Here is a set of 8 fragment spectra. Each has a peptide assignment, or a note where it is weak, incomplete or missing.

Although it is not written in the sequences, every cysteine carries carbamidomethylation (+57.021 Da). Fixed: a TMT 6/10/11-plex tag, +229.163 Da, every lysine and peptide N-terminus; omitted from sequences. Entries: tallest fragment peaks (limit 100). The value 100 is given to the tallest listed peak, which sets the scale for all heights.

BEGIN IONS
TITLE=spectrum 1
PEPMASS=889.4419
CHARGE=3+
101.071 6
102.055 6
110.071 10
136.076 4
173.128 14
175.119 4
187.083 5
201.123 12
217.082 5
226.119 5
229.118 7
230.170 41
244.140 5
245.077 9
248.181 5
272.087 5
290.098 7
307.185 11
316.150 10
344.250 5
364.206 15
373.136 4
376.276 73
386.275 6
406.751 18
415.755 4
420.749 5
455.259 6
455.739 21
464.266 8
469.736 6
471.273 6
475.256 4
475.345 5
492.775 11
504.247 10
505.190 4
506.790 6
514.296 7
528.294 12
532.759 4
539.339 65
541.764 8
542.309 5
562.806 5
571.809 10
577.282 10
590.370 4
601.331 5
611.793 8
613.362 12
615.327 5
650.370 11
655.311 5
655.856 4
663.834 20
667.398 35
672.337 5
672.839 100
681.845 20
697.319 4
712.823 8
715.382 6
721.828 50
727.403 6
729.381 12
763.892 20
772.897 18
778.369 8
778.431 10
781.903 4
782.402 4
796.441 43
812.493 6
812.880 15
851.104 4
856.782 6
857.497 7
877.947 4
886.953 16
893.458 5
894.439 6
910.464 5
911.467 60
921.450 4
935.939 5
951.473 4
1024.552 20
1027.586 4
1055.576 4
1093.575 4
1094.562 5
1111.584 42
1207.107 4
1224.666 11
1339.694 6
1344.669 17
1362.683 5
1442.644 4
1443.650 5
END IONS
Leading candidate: RTGS[Phospho]NISGASSDISLDEQYK 80% / RT[Phospho]GSNISGASSDISLDEQYK 15%
Localization is not certain.
Peaks accounted for (first sequence): 101.071 is imm. Q; 102.055 is imm. E; 136.076 is imm. Y; 173.128 is int IS-CO; 201.123 is int IS; 217.082 is int DE-CO; 229.118 is int DI; 230.170 is cleaved tag; 245.077 is int DE; 272.087 is int SSD-H2O; 290.098 is int SSD; 307.185 is b4-H3PO4++; 316.150 is int SDI; 364.206 is b5-H3PO4++; 373.136 is int DEQ; 376.276 is y1; 386.275 is b1; 420.749 is b6-H3PO4++; 464.266 is b7-H3PO4++; 469.736 is b6++; 492.775 is b8-H3PO4++; 504.247 is b7-H2O++; 528.294 is b9-H3PO4++; 532.759 is b8-H2O++; 539.339 is y2; 541.764 is b8++; 571.809 is b10-H3PO4++; 577.282 is b9++; 611.793 is b10-H2O++; 613.362 is b4-H3PO4; 615.327 is b11-H3PO4++; 650.370 is y3-NH3; 655.311 is b11-H2O++; 667.398 is y3; 672.839 is b12-H3PO4++; 712.823 is b12-H2O++; 721.828 is b12++; 727.403 is b5-H3PO4; 729.381 is b13-H3PO4++; 772.897 is b14-H3PO4++; 778.369 is b13++; 778.431 is y4-H2O; 796.441 is y4; 812.880 is b14-H2O++; 856.782 is parent-H3PO4+++; 886.953 is b16-H3PO4++; 893.458 is y5-H2O; 894.439 is y5-NH3; 911.467 is y5; 935.939 is b16++; 951.473 is b17-H3PO4++; 1024.552 is y6; 1055.576 is b9-H3PO4; 1093.575 is y7-H2O; 1094.562 is y7-NH3; 1111.584 is y7; 1224.666 is y8; 1339.694 is y9; 1344.669 is b12-H3PO4; 1442.644 is b12; 1443.650 is b12 isotope

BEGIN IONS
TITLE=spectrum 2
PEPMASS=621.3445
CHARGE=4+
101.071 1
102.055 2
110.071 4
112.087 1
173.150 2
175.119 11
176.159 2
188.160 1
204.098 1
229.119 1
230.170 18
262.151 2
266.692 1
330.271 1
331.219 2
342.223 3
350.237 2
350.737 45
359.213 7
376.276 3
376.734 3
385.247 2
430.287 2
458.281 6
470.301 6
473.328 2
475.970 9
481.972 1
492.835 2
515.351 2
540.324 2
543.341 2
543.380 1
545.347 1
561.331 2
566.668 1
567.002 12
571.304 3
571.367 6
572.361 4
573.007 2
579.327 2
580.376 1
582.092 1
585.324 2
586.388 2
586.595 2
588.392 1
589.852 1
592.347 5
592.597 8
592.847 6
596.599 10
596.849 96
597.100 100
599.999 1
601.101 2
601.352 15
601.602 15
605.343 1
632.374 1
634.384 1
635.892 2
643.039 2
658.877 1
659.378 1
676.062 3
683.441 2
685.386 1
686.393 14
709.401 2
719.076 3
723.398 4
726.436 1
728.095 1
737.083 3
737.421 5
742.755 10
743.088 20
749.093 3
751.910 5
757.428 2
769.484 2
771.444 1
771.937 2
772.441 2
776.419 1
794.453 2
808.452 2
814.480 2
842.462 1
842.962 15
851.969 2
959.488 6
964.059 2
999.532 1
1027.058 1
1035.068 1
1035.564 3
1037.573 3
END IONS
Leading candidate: EVLDASDKEGLS[Phospho]PAKR 99%
Peaks accounted for: 102.055 is imm. E; 112.087 is imm. R-NH3; 175.119 is y1; 229.119 is int LD; 230.170 is cleaved tag; 266.692 is y2++; 331.219 is a1; 342.223 is y4-NH3++; 350.737 is y4++; 359.213 is b1; 385.247 is y5-H3PO4++; 430.287 is a2; 458.281 is b2; 470.301 is y7-H3PO4++; 515.351 is y2-NH3; 571.367 is b3; 586.388 is y3-NH3; 596.849 is parent-H3PO4++++; 597.100 is parent-H3PO4++++ isotope; 658.877 is b8++; 659.378 is b8++ isotope; 683.441 is y4-NH3; 686.393 is b4; 723.398 is b9++; 751.910 is b10++; 757.428 is b5; 769.484 is y5-H3PO4; 808.452 is b11++; 814.480 is y11-H3PO4++; 842.962 is b12-H3PO4++; 959.488 is b7; 964.059 is y14-H3PO4++; 1037.573 is y7

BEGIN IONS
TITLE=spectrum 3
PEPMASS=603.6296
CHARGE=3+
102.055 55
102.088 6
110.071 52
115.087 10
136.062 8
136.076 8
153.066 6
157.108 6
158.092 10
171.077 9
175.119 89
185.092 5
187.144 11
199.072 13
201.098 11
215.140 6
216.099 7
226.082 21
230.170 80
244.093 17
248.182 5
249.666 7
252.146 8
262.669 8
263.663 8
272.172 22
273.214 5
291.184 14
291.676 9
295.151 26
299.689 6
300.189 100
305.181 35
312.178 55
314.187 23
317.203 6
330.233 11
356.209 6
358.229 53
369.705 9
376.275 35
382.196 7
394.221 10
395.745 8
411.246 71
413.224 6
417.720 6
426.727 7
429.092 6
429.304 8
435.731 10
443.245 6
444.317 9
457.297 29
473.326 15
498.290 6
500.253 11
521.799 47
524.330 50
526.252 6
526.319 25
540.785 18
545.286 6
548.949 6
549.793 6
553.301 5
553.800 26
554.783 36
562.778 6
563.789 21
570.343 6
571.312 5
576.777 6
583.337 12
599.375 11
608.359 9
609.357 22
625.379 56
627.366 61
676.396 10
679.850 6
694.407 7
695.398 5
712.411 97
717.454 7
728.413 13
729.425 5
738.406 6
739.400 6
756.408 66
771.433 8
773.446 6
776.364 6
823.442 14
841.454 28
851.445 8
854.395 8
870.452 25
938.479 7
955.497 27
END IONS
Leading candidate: QVS[Phospho]TENESTLVHR 95% / QVST[Phospho]ENESTLVHR 5%
Localization is not certain.
Peaks accounted for (first sequence): 102.055 is imm. E; 110.071 is imm. H; 157.108 is y1-H2O; 158.092 is y1-NH3; 175.119 is y1; 187.144 is int TL-CO; 215.140 is int TL; 216.099 is int EN-CO; 226.082 is int EN-H2O; 230.170 is cleaved tag; 244.093 is int EN; 262.669 is y4++; 295.151 is y2-NH3; 312.178 is y2; 330.233 is a1; 358.229 is b1; 394.221 is y3-NH3; 411.246 is y3; 429.304 is a2; 457.297 is b2; 524.330 is y4; 526.319 is b3-H3PO4; 625.379 is y5; 627.366 is b4-H3PO4; 694.407 is y6-H2O; 712.411 is y6; 756.408 is b5-H3PO4; 823.442 is y7-H2O; 841.454 is y7; 854.395 is b5; 870.452 is b6-H3PO4; 955.497 is y8

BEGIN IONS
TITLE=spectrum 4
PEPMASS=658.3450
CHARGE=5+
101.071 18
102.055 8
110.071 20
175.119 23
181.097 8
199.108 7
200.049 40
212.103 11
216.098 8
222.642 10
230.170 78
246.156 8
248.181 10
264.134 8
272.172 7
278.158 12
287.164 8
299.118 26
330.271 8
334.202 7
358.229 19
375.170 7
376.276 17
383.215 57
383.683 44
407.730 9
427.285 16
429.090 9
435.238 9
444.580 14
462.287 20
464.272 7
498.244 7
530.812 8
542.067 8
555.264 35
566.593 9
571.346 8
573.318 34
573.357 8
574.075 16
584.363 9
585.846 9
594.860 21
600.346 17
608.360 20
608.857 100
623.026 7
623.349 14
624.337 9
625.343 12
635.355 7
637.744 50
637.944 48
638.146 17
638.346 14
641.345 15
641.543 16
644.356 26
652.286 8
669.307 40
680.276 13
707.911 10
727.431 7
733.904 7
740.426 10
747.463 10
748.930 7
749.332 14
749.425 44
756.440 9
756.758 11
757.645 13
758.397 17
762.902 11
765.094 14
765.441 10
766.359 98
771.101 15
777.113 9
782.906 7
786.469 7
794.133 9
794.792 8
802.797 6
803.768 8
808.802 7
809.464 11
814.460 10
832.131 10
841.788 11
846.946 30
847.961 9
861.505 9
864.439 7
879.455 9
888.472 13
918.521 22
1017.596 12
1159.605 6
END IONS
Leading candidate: QSQAQSKPTT[Phospho]PEKTELPNGDHAR 95%
Peaks accounted for: 101.071 is imm. Q; 102.055 is imm. E; 110.071 is imm. H; 175.119 is y1; 181.097 is int PT-H2O; 199.108 is int PT; 212.103 is int PN; 216.098 is int SQ; 230.170 is cleaved tag; 246.156 is y2; 358.229 is b1; 375.170 is y7-NH3++; 383.215 is y3; 383.683 is y7++; 498.244 is y4; 555.264 is y5; 573.318 is b3; 573.357 is int QSK; 584.363 is int PEK; 600.346 is b7-NH3++; 608.857 is b7++; 644.356 is b4; 652.286 is y6-NH3; 669.307 is y6; 707.911 is b9++; 733.904 is y11++; 749.332 is y7-NH3; 749.425 is b10-H3PO4++; 766.359 is y7; 803.768 is b15+++; 846.946 is b11++; 888.472 is y14-H3PO4++

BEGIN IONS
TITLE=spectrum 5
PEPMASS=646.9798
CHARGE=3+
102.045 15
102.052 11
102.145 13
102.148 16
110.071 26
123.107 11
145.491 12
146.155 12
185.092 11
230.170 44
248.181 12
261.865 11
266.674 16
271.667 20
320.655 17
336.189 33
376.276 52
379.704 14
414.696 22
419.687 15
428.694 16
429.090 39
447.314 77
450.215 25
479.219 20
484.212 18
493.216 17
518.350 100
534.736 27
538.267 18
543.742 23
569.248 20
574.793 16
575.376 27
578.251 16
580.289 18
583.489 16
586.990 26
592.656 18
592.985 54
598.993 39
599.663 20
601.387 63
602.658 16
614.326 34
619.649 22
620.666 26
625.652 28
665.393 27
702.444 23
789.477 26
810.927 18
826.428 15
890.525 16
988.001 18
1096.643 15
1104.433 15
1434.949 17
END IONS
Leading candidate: SRS[Phospho]ESETSTM[Oxidation]AAK 60% / S[Phospho]RSESETSTM[Oxidation]AAK 35%
Localization is not certain.
Peaks accounted for (first sequence): 230.170 is cleaved tag; 271.667 is b3-H3PO4++; 320.655 is b3++; 336.189 is b4-H3PO4++; 376.276 is y1; 379.704 is b5-H3PO4++; 419.687 is b5-H2O++; 428.694 is b5++; 447.314 is y2; 484.212 is b6-H2O++; 493.216 is b6++; 518.350 is y3; 534.736 is b7-H2O++; 538.267 is b8-H3PO4++; 543.742 is b7++; 578.251 is b8-H2O++; 601.387 is y4-CH4SO; 614.326 is parent-H3PO4+++; 625.652 is parent-CH4SO+++; 665.393 is y4

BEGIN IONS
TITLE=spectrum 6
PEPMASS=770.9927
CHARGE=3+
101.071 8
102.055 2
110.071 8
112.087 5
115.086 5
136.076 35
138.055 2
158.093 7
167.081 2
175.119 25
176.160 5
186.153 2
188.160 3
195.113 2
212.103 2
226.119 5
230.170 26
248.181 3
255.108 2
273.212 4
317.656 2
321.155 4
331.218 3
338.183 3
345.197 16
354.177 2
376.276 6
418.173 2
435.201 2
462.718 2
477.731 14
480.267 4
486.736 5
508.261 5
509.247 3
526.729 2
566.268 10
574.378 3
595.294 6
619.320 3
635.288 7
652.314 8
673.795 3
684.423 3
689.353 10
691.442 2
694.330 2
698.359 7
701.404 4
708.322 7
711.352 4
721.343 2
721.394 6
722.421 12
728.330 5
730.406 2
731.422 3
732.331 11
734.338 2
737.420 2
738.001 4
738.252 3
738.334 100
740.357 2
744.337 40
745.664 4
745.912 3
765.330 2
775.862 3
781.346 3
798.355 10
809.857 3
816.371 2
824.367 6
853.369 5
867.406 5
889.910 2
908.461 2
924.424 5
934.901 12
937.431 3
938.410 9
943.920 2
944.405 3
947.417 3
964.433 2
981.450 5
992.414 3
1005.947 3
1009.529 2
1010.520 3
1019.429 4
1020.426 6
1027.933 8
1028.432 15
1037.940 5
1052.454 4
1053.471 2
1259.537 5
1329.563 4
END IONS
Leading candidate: DYSGSQGGYDRYS[Phospho]GGNYR 99%
Peaks accounted for: 101.071 is imm. Q; 112.087 is imm. R-NH3; 136.076 is imm. Y; 158.093 is y1-NH3; 175.119 is y1; 230.170 is cleaved tag; 321.155 is y2-NH3; 338.183 is y2; 345.197 is b1; 435.201 is y3-NH3; 477.731 is y8-H3PO4++; 480.267 is a2; 508.261 is b2; 509.247 is y4; 566.268 is y5; 595.294 is b3; 635.288 is y6-H3PO4; 652.314 is b4; 673.795 is y12-H3PO4++; 708.322 is b11++; 721.343 is b5-H2O; 738.334 is parent-H3PO4+++; 781.346 is b12-NH3++; 798.355 is y7-H3PO4; 809.857 is y15-H3PO4++; 824.367 is b13-H3PO4++; 853.369 is y16-H3PO4++; 867.406 is b6; 924.424 is b7; 934.901 is y17-H3PO4++; 938.410 is b16-H3PO4++; 981.450 is b8; 1259.537 is b10

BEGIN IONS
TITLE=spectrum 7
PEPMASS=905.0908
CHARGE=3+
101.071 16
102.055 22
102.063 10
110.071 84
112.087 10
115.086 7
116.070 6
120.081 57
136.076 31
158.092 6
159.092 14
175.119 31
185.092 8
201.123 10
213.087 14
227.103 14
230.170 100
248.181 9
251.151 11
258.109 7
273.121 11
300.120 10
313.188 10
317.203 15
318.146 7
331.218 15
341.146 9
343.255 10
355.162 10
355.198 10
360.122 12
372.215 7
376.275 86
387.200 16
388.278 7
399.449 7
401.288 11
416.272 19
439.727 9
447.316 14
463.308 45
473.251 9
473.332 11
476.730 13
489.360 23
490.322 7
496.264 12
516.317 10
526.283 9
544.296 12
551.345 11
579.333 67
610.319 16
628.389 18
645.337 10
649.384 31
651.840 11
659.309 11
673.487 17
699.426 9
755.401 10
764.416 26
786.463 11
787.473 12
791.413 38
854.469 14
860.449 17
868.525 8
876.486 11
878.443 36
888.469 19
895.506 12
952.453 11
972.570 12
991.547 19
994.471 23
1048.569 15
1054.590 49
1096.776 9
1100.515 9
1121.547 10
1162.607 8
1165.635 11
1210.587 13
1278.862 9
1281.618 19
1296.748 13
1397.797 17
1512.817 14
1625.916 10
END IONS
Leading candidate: SVYPDSLGNTAAS[Phospho]FDDDWSK 70% / SVYPDSLGNT[Phospho]AASFDDDWSK 25%
Localization is not certain.
Peaks accounted for (first sequence): 120.081 is imm. F; 136.076 is imm. Y; 159.092 is imm. W; 230.170 is cleaved tag; 273.121 is int GNT; 300.120 is int PDS; 317.203 is b1; 376.275 is y1; 388.278 is a2; 416.272 is b2; 463.308 is y2; 551.345 is a3; 579.333 is b3; 649.384 is y3; 764.416 is y4; 791.413 is b5; 860.449 is b6-H2O; 878.443 is b6; 991.547 is b7; 994.471 is y6; 1048.569 is b8; 1100.515 is y18-H3PO4++; 1162.607 is b9; 1281.618 is y9-H3PO4

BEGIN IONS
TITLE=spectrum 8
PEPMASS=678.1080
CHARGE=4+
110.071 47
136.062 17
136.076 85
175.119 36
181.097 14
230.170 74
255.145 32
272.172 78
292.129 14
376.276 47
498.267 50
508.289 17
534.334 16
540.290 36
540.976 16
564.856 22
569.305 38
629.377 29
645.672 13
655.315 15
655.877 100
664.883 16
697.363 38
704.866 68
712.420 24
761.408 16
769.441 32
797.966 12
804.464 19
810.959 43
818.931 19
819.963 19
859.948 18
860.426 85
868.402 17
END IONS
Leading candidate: VKPS[Phospho]QSAGDINTIYQAPEPR 55% / VKPSQS[Phospho]AGDINTIYQAPEPR 45%
Localization is not certain.
Peaks accounted for (first sequence): 136.076 is imm. Y; 175.119 is y1; 230.170 is cleaved tag; 255.145 is y2-NH3; 272.172 is y2; 292.129 is int YQ; 498.267 is y4; 534.334 is b6-H3PO4++; 569.305 is y5; 655.877 is b9-H3PO4++; 697.363 is y6; 704.866 is b9++; 712.420 is b10-H3PO4++; 761.408 is b10++; 769.441 is b11-H3PO4++; 819.963 is b12-H3PO4++; 859.948 is b12-H2O++; 860.426 is y7

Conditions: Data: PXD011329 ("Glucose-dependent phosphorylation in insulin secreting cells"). The sample was sourced from Rattus norvegicus. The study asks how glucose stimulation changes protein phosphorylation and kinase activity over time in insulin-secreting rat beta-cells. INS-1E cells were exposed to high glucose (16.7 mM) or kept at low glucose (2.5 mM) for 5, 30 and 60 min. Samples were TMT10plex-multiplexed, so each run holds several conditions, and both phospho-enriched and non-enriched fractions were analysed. Protein cleavage by trypsin. Instrument of acquisition: LTQ Orbitrap Elite.